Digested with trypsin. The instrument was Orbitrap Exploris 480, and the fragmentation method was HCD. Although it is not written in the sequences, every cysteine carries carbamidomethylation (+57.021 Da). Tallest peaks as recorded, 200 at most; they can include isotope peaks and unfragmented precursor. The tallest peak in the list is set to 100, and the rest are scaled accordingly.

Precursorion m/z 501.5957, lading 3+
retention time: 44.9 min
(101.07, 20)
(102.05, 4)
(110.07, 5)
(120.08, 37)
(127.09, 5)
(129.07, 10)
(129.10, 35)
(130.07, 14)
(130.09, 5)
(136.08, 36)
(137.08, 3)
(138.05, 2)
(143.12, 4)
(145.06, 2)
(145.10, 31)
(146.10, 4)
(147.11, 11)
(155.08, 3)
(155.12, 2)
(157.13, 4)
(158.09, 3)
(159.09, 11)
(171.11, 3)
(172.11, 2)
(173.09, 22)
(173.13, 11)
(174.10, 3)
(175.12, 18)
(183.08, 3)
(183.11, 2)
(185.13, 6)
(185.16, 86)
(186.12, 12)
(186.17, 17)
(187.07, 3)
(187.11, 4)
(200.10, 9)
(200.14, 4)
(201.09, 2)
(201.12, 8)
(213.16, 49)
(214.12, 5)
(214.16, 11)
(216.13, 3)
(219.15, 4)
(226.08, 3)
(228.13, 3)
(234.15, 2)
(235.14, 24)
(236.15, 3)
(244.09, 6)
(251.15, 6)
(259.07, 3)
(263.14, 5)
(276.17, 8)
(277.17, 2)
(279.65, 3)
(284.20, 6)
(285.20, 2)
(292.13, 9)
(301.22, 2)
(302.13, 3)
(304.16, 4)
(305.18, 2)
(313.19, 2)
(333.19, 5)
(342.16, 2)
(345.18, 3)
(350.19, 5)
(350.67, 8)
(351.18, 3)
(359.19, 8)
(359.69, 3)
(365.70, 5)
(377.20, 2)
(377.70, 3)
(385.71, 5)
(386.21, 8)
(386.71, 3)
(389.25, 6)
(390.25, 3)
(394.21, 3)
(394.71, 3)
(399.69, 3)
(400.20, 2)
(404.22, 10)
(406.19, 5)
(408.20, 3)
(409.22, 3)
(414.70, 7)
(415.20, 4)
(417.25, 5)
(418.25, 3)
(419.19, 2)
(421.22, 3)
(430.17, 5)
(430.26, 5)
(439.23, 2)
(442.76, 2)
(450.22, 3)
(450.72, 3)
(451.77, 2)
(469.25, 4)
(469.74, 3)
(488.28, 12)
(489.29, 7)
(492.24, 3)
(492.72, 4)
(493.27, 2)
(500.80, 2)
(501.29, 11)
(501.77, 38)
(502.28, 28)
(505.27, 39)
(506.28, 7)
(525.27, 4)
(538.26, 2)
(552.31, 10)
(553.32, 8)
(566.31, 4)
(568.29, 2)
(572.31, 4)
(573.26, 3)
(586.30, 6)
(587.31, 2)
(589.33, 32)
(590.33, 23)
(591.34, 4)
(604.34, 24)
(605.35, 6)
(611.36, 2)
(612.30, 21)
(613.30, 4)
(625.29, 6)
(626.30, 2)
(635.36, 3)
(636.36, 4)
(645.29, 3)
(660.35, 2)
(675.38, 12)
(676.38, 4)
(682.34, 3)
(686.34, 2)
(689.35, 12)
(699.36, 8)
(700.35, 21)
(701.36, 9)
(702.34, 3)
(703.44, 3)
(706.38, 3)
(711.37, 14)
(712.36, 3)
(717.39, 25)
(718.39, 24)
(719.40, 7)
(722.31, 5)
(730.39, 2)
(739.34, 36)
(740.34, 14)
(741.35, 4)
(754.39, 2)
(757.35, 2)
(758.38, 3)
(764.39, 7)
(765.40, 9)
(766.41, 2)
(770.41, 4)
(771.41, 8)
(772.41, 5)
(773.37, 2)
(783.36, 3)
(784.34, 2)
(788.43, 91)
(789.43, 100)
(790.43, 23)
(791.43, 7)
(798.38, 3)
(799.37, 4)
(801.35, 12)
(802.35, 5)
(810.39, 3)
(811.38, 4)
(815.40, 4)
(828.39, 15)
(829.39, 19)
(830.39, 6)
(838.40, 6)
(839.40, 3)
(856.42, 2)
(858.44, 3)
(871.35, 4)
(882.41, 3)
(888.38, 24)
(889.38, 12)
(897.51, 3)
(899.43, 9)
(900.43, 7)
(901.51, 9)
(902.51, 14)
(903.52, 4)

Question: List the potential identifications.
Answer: IHTSFNQAVTATGR
Match confidence: high

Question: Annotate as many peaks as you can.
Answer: 175.12 y1, 333.19 y3, 404.22 y4, 505.27 y5, 604.34 y6, 675.38 y7, 251.15 b2, 439.23 b4, 586.30 b5, 350.67 b6^2+, 828.39 b7, 414.70 b7^2+, 899.43 b8, 450.22 b8^2+, 158.09 y1-NH3, 386.21 y4-H2O, 686.34 y13-H2O^2+, 421.22 b4-H2O, 568.29 b5-H2O, 682.34 b6-H2O, 342.16 b6-NH3^2+, 810.39 b7-H2O, 811.38 b7-NH3, 406.19 b7-NH3^2+, 882.41 b8-NH3, 101.07 Imm-Q, 110.07 Imm-H, 120.08 Imm-F, 351.18 b6^2+ M+1, 415.20 b7^2+ M+1, 506.28 y5 M+1, 587.31 b5 M+1, 605.35 y6 M+1, 676.38 y7 M+1, 900.43 b8 M+1
Looks chimeric with: VLAQTAIER, charge 2, m/z 500.79; its peaks: 213.16 b2, 284.20 b3, 304.16 y2, 417.25 y3, 488.28 y4, 589.33 y5, 717.39 y6, 788.43 y7, 901.51 y8